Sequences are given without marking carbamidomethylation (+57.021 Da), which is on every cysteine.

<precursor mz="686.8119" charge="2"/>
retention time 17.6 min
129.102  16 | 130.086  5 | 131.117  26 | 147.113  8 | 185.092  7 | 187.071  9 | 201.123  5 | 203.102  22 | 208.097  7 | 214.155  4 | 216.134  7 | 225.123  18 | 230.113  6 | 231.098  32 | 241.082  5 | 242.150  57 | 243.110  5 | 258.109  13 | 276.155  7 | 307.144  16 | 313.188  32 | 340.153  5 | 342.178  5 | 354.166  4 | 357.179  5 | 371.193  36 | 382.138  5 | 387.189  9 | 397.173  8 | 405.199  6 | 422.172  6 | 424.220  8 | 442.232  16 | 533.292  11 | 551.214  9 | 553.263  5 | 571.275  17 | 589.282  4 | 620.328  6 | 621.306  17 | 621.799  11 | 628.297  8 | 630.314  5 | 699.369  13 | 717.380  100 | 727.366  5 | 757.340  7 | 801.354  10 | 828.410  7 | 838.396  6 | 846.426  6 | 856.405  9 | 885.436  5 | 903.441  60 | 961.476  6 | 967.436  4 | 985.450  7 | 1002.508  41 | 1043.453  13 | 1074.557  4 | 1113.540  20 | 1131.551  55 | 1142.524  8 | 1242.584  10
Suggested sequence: TEVNQIHEDCK (probable)
Precursor error: +0.3 ppm | Backbone bonds with an ion: 7 of 10 | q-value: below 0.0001 | Neutral mass: 1371.609 Da | Order not shown by the fragments: T1-E2, N4-Q5, I6-H7
Peak assignments: {"y1-H2O": 129.102, "y1-NH3": 130.086, "y1": 147.113, "a2": 203.102, "b2": 231.098, "y2": 307.144, "y3": 422.172, "y4": 551.214, "y6": 801.354, "y8": 1043.453, "y9": 1142.524}

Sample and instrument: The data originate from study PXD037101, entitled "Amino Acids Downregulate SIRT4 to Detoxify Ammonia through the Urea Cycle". The material is from Mus musculus. FASP digestion with trypsin, immunoaffinity enrichment of carbamyl-lysine peptides with a pan-anti-carbamyl lysine antibody, desalting; nanoLC C18 reversed-phase on an Orbitrap Fusion Lumos, data-dependent acquisition with HCD fragmentation. The protease used was trypsin. Fragmentation was carried out by HCD, with Orbitrap Fusion Lumos as the instrument.